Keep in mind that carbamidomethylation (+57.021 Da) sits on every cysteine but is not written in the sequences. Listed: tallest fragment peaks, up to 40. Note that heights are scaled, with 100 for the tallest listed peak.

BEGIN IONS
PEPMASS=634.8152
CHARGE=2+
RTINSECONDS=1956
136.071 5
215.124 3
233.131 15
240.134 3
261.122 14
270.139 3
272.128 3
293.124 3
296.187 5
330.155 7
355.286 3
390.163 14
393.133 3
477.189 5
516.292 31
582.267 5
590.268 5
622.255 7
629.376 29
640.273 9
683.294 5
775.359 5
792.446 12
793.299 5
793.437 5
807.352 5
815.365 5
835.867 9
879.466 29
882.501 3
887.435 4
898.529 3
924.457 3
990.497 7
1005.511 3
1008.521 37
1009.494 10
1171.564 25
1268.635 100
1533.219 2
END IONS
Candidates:
1. PYESYIGANVR: 0.90
Calculated mass: 1267.6197 Da | Intensity explained: 75% | Residues the ladder does not order: G7-R11
Explained peaks:
a2	233.13
b2	261.12
b3	390.16
b4	477.19
y5	516.29
b5-H2O	622.26
y6	629.38
b5	640.27
y7	792.45
y7 isotope	793.44
y8	879.47
y9-H2O	990.50
y9	1008.52
y10	1171.56
precursor	1268.64

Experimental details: Protease used: trypsin.